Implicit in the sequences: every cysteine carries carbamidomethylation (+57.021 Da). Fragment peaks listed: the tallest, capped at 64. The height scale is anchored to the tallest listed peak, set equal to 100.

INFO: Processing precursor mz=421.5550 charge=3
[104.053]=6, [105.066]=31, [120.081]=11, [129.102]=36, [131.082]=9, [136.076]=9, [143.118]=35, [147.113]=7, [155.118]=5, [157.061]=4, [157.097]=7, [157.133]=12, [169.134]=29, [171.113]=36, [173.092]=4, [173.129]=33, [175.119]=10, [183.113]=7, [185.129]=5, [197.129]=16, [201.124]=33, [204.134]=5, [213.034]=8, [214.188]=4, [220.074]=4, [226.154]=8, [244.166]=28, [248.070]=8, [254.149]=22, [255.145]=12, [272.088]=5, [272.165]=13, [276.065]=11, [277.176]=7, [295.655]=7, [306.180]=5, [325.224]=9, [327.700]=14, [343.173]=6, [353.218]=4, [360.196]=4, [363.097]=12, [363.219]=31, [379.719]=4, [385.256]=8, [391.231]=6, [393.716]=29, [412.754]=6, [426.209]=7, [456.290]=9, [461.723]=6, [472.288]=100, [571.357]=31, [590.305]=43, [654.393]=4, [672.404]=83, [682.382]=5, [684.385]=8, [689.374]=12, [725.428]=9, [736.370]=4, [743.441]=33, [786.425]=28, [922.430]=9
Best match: GVALADFNRDGK 90%
PTMs: none; Calculated mass: 1261.6415 Da; Share of listed intensity explained: 9%; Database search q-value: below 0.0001; Protein: Cartilage acidic protein 1 (CRTAC1, Q9NQ79); Organism: Homo sapiens; Neutral mass: 1261.643 Da; Residues whose order the peaks leave open: G1-V2, A3-L4, F7-D10
Ions assigned:
  129.102 a2
  120.081 imm. F
  922.430 y8
  426.209 y7++
  147.113 y1
  157.097 b2
  461.723 y8++
  204.134 y2
  736.370 y6
Looks chimeric with: VATVSLPR/2 at m/z 421.76, with b2 171.113, y1 175.119, y3 385.256, y4 472.288, y5 571.357, y6 672.404, y7 743.441

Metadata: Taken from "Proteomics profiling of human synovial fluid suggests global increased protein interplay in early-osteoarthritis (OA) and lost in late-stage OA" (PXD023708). The sample is from Homo sapiens. Conditions of this sample: material: synovial fluid; clinical group: knee osteoarthritis. Proteins were proteolysed with trypsin. The mass spectrometer used was Q Exactive HF-X, with HCD as the fragmentation method.